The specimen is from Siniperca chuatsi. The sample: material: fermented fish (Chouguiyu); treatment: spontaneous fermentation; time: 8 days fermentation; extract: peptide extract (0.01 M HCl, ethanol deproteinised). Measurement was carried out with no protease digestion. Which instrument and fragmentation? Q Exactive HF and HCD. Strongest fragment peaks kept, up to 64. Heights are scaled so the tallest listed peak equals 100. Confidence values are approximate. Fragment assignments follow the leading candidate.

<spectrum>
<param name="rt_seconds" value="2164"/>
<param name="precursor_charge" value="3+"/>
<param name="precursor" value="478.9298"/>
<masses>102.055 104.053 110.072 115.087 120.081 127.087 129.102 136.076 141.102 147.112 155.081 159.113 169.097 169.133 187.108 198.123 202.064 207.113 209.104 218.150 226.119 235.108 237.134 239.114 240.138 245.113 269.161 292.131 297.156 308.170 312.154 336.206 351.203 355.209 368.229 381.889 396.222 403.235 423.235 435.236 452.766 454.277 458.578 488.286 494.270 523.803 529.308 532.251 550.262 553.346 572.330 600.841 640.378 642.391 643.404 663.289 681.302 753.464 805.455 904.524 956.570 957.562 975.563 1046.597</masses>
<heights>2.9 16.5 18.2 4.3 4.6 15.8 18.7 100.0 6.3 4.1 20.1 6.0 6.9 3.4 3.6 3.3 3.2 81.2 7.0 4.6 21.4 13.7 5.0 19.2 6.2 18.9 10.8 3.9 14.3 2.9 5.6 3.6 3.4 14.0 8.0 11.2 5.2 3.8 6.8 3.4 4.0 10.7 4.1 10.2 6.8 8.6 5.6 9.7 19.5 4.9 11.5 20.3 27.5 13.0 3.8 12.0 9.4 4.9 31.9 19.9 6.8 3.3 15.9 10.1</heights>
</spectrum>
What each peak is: 102.055 (imm E) | 127.087 (int. GP-CO) | 136.076 (imm Y) | 141.102 (int. PA-CO) | 155.081 (int. GP) | 169.097 (int. PA) | 187.108 (y3++) | 207.113 (a2+) | 226.119 (int. GPA) | 235.108 (b2+) | 245.113 (y2+) | 292.131 (b3+) | 297.156 (int. GPAA) | 381.889 (y10+++) | 403.235 (y6++) | 452.766 (y7++) | 488.286 (y8++) | 523.803 (y9++) | 529.308 (y4+) | 572.330 (y10++) | 600.841 (y11++) | 642.391 (y5+) | 805.455 (y6+) | 904.524 (y7+) | 975.563 (y8+) | 1046.597 (y9+)
First choice: AYGPAAVYLRKPE
Certainty: 99%
Modified residues: none
Chemical formula: C67H103N17O18
Theoretical neutral mass: 1433.7667 Da
Error: +0.6 ppm
Cleavages seen: 10 of 12
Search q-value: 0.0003
Order not shown by the fragments: A1-Y2, P12-E13